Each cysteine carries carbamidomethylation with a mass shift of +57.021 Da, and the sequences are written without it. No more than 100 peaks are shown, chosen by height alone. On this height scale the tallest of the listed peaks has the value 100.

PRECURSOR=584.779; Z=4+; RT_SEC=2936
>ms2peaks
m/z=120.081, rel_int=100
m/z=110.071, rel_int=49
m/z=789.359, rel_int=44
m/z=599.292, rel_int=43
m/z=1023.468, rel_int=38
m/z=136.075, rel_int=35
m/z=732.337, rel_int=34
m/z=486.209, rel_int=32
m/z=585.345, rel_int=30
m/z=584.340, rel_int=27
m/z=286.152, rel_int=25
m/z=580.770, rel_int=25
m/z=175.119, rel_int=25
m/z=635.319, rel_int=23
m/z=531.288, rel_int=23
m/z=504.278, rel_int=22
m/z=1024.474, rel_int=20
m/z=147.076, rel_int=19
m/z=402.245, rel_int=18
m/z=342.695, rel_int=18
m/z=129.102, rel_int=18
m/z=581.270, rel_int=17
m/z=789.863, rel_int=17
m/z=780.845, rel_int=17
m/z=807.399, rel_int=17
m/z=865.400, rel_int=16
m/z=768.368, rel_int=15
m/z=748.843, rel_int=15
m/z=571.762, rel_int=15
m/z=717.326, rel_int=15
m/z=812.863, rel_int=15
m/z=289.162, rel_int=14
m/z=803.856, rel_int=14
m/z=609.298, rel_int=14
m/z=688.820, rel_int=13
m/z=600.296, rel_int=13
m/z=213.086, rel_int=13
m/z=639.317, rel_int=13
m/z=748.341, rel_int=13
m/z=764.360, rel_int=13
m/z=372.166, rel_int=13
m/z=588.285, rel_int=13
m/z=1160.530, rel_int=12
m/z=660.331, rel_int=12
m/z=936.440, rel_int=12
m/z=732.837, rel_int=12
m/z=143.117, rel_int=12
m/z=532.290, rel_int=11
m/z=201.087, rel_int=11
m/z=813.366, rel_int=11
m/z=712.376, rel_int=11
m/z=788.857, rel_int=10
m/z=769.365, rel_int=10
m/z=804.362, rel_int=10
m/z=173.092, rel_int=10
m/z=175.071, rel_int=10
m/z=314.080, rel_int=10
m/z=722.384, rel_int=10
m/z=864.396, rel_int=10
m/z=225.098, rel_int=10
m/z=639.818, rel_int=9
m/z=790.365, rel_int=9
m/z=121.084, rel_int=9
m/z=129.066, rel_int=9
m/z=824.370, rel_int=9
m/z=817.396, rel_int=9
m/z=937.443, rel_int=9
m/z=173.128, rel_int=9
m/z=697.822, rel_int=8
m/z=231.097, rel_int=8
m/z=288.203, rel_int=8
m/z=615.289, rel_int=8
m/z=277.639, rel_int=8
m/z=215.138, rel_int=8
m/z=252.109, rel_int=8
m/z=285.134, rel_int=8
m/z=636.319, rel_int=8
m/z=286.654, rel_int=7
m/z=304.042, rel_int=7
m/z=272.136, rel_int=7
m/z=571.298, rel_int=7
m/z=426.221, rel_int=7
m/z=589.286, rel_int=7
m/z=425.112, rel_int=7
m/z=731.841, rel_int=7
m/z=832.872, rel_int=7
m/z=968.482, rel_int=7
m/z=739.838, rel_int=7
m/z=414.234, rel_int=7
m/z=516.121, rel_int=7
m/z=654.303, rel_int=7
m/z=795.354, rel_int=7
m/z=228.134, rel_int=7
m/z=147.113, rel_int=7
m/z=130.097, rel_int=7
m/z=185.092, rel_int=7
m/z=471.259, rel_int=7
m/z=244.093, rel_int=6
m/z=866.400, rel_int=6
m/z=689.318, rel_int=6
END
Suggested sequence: FSHNILETSFHSEFEEINR - confident, 99%
Modified residues: none
Molecular formula: C104H150N28O34
Bonds covered: 16 of 18
Neutral mass: 2335.087 Da
Specificity: one end was not made by the enzyme
Stretches of unproven order: F1-H3
Fragment ions:
110.071,immonium H
120.081,immonium F
121.084,immonium F isotope
175.119,y1
213.086,int(ET-H2O)
225.098,int(SH)
228.134,int(NI)
231.097,int(ET)
252.109,int(HN)
272.136,y2-NH3
285.134,int(FH)
289.162,y2
372.166,b3
402.245,y3
486.209,b4
531.288,y4
532.290,y4 isotope
571.298,a5
571.762,y9-H2O 2+
580.770,y9 2+
581.270,y9 2+ isotope
599.292,b5
600.296,b5 isotope
654.303,y10 2+
660.331,y5
688.820,y11-H2O 2+
689.318,y11-H2O 2+ isotope
697.822,y11 2+
712.376,b6
748.341,y12 2+
748.843,y12 2+ isotope
803.856,y13-H2O 2+
804.362,y13-H2O 2+ isotope
807.399,y6
812.863,y13 2+
813.366,y13 2+ isotope
936.440,y7
937.443,y7 isotope
1023.468,y8
1024.474,y8 isotope
1160.530,y9

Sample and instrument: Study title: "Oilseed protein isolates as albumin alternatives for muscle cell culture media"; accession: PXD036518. Sample details: organism: Glycine max; material: soybean protein isolate; extract: alkaline extraction, acid precipitation, soluble at pH 7.2, ultrafiltration 3 kDa. Proteins were subjected to digestion with trypsin. Instrument and fragmentation method: Orbitrap Exploris 480, HCD.